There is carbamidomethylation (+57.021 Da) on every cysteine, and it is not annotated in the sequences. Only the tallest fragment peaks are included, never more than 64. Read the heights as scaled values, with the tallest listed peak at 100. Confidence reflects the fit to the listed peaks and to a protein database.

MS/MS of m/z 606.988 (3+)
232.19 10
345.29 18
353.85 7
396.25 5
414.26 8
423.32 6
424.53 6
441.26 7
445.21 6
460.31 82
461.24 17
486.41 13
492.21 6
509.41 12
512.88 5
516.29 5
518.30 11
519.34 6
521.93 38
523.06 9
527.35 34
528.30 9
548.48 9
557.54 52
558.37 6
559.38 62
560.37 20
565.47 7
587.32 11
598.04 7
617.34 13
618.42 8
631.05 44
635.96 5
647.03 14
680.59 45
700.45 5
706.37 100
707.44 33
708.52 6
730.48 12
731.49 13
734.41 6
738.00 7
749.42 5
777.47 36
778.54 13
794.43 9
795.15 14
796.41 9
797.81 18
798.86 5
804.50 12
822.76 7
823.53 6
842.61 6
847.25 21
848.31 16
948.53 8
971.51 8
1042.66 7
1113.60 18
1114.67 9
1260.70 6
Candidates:
- VQSVLPSMEAAFVDIGR, 0.99
Modified residues: none
Chemical formula: C80H131N21O25S
Calculated mass: 1817.9346 Da
Intensity explained: 74%
Bonds covered: 11 of 16
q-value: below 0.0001
Protein: Ribonuclease E (H641_06780, U1F9C3)
Residues: 638-654
Taxon: Cutibacterium granulosum
Measured neutral mass: 1817.942 Da
Labelled peaks:
232.19 10 y2
345.29 18 y3
353.85 7 y6^2
396.25 5 b4-H2O
414.26 8 b4
423.32 6 ?
424.53 6 ?
441.26 7 ?
445.21 6 ?
460.31 82 y4
461.24 17 y4 M+1
486.41 13 b9^2
492.21 6 ?
509.41 12 b5-H2O
512.88 5 b10-H2O^2
516.29 5 ?
518.30 11 ?
519.34 6 ?
521.93 38 b10^2
523.06 9 ?
527.35 34 b5
528.30 9 b5 M+1
548.48 9 b11-H2O^2
557.54 52 b11^2
558.37 6 ?
559.38 62 y5
560.37 20 y5 M+1
565.47 7 ?
587.32 11 ?
598.04 7 ?
617.34 13 ?
618.42 8 ?
631.05 44 b12^2
635.96 5 ?
647.03 14 y12^2
680.59 45 b13^2
700.45 5 ?
706.37 100 y6
707.44 33 y6 M+1
708.52 6 ?
730.48 12 ?
731.49 13 ?
734.41 6 ?
738.00 7 b14^2
749.42 5 ?
777.47 36 y7
778.54 13 y7 M+1
794.43 9 b15^2
795.15 14 ?
796.41 9 y15^2
797.81 18 ?
798.86 5 ?
804.50 12 ?
822.76 7 ?
823.53 6 ?
842.61 6 b8
847.25 21 ?
848.31 16 ?
948.53 8 ?
971.51 8 b9
1042.66 7 b10
1113.60 18 b11
1114.67 9 b11 M+1
1260.70 6 b12

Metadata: The sample material stems from Cutibacterium granulosum DSM 20700. The sample was digested using trypsin. Fragmentation was carried out by CID, with Orbitrap Fusion Lumos as the instrument. Fragment tolerance: 0.5 m/z.